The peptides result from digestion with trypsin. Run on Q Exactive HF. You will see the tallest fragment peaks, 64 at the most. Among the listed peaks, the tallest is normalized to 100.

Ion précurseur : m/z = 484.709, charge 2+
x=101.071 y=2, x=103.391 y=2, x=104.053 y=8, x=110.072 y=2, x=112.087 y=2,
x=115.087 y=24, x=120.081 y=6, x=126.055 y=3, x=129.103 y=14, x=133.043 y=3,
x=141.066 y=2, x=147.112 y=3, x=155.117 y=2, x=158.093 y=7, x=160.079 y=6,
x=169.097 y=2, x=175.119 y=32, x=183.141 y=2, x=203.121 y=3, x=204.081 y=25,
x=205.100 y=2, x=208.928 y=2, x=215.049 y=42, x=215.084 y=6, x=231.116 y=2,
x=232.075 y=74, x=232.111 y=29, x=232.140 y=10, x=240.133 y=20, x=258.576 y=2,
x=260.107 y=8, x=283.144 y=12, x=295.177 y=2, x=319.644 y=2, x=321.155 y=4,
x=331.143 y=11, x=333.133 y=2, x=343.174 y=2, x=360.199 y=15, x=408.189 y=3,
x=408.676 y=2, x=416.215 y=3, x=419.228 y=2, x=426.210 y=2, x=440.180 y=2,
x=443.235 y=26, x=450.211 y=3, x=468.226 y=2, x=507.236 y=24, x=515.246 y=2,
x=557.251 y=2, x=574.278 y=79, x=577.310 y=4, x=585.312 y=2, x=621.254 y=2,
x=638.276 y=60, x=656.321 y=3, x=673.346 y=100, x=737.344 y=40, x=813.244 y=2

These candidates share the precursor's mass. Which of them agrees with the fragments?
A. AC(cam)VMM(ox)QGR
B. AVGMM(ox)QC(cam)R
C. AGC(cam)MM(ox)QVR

Select A (AC(cam)VMM(ox)QGR). Matched b and y fragment ions: 9 for A, 1 for B and 1 for C.

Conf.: 0.99
Fragment ions:
| m/z | ion |
|---|---|
| 101.071 | imm(Q) |
| 104.053 | imm(M) |
| 112.087 | imm(R-NH3) |
| 133.043 | imm(C(cam)) |
| 158.093 | y1-NH3 |
| 175.119 | y1 |
| 203.121 | int. VM-CO |
| 204.081 | a2 |
| 231.116 | int. VM |
| 232.075 | b2 |
| 232.111 | int. C(cam)V-CO |
| 232.140 | y2 |
| 260.107 | int. C(cam)V |
| 319.644 | y5 2+ |
| 331.143 | b3 |
| 343.174 | y3-NH3 |
| 360.199 | y3 |
| 443.235 | y4-CH4SO |
| 507.236 | y4 |
| 574.278 | y5-CH4SO |
| 621.254 | y5-NH3 |
| 638.276 | y5 |
| 673.346 | y6-CH4SO |
| 737.344 | y6 |